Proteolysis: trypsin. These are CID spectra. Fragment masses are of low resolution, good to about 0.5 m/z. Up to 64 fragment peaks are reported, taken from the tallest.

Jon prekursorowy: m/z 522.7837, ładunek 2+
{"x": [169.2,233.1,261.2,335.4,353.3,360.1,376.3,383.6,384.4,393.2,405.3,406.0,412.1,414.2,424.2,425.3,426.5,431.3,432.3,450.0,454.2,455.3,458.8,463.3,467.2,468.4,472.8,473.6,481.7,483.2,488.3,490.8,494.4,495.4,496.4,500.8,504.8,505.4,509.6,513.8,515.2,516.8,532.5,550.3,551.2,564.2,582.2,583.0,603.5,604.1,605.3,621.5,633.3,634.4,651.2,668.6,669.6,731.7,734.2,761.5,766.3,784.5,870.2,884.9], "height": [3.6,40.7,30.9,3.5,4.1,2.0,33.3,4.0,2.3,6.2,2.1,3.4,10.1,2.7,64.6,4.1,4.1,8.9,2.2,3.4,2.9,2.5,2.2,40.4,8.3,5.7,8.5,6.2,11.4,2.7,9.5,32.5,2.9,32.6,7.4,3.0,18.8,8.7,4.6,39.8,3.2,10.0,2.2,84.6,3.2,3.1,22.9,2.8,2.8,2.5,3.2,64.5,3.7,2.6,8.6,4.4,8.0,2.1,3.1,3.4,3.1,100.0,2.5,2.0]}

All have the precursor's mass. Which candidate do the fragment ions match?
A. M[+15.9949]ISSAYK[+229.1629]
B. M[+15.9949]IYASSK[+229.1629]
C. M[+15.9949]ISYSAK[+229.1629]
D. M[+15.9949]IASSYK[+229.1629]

Answer: B

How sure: very high, 99%
Explained peaks:
- 376.3: y1 +K[+229.1629]
- 463.3: y2 +S
- 550.3: y3 +S
- 621.5: y4 +A
- 784.5: y5 +Y
- 261.2: b2 +M[+15.9949]I
- 424.2: b3 +Y
- 495.4: b4 +A
- 582.2: b5 +S
- 669.6: b6 +S
- 603.5: y4-H2O
- 564.2: b5-H2O
- 651.2: b6-H2O
- 233.1: a2
- 467.2: a4
- 513.8: parent-H2O^2+
- 425.3: b3 M+1
- 496.4: b4 M+1
- 551.2: y3 M+1
- 583.0: b5 M+1